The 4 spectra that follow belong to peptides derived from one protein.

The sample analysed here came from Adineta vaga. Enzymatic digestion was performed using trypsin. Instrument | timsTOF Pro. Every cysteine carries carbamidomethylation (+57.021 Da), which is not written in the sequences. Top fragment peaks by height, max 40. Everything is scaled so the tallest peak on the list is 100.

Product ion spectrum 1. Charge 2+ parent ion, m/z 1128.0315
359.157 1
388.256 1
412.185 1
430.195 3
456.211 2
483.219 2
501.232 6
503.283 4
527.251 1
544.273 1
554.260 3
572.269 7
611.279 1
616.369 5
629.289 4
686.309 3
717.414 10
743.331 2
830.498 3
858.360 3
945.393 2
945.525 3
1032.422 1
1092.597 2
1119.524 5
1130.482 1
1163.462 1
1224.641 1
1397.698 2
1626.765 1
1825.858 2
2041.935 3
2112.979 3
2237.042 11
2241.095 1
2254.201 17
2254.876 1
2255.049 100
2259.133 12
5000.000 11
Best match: AAATDAAGGGDSSMFDITLDQLK
Reliability: very strong, 99%
Fragment assignments: y3+ = 388.26, y4+ = 503.28, y5+ = 616.37, y6+ = 717.41, y7+ = 830.50, y8+ = 945.53, y9+ = 1092.60, y12+ = 1397.70, y15+ = 1626.77, y18+ = 1825.86, y20+ = 2041.94, y21+ = 2112.98, b5+ = 430.20, b6+ = 501.23, b7+ = 572.27, b8+ = 629.29, b9+ = 686.31, b10+ = 743.33, b11+ = 858.36, b12+ = 945.39, b13+ = 1032.42, b14+ = 1163.46, b5-H2O+ = 412.19, b6-H2O+ = 483.22, b7-H2O+ = 554.26, b8-H2O+ = 611.28, a7+ = 544.27, prec-NH3++ = 1119.52, prec+ = 2255.05, AATD internal = 359.16

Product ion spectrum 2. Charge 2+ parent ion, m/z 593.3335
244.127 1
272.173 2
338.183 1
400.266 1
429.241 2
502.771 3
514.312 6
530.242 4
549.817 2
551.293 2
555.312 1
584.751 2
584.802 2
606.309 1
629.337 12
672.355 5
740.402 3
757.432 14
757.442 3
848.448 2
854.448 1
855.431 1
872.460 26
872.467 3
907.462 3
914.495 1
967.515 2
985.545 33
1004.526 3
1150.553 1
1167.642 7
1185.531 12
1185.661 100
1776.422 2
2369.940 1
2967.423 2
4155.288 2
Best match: SIIDKDNKPR
Reliability: very strong, 99%
Fragment assignments: y2+ = 272.17, y3+ = 400.27, y4+ = 514.31, y5+ = 629.34, y6+ = 757.43, y7+ = 872.46, y8+ = 985.55, y9++ = 549.82, b6+ = 672.36, b8+ = 914.50, y6-NH3+ = 740.40, y7-H2O+ = 854.45, y7-NH3+ = 855.43, prec+ = 1185.66

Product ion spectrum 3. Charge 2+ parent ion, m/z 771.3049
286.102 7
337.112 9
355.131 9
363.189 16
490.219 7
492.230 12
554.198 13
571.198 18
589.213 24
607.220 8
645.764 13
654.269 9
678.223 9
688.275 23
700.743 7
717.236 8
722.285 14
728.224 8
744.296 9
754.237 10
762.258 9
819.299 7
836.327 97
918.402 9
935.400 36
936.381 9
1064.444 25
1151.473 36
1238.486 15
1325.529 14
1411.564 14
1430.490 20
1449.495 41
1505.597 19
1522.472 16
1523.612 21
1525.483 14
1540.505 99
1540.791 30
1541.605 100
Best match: ESSSSEVNDDESEK
Reliability: very strong, 99%
Fragment assignments: y3+ = 363.19, y4+ = 492.23, y6+ = 722.29, y7+ = 836.33, y8+ = 935.40, y9+ = 1064.44, y10+ = 1151.47, y12+ = 1325.53, b6+ = 607.22, y7-NH3+ = 819.30, y12-H2O++ = 654.27, b3-H2O+ = 286.10, b6-H2O+ = 589.21, b7-H2O+ = 688.28, prec+ = 1541.61

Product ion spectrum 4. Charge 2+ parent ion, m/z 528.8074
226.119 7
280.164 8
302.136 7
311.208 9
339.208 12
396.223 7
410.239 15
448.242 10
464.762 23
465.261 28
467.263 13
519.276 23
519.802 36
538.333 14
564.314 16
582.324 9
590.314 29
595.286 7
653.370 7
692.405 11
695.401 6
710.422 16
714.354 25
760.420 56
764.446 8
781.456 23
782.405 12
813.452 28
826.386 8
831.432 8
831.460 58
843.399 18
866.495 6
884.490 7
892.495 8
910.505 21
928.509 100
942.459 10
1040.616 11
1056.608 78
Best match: KPAGLAATAEK
Reliability: very strong, 99%
Fragment assignments: y4+ = 448.24, y5+ = 519.28, y6+ = 590.31, y8+ = 760.42, y9+ = 831.46, y10+ = 928.51, y10++ = 464.76, b6+ = 538.33, b8+ = 710.42, b9+ = 781.46, b10+ = 910.51, y9-H2O+ = 813.45, b3-NH3+ = 280.16, b8-H2O+ = 692.41, b10-H2O+ = 892.50, prec-H2O++ = 519.80, prec+ = 1056.61, PAG internal = 226.12, TAE internal = 302.14, PAGLA internal = 410.24

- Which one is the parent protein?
  Calcium-transporting ATPase (B3G3X4).

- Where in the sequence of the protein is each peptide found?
  AAATDAAGGGDSSMFDITLDQLK (9-31), ESSSSEVNDDESEK (495-508), KPAGLAATAEK (571-581), SIIDKDNKPR (847-856).

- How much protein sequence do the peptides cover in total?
  The protein has 1438 residues and they cover 58 of them (4%).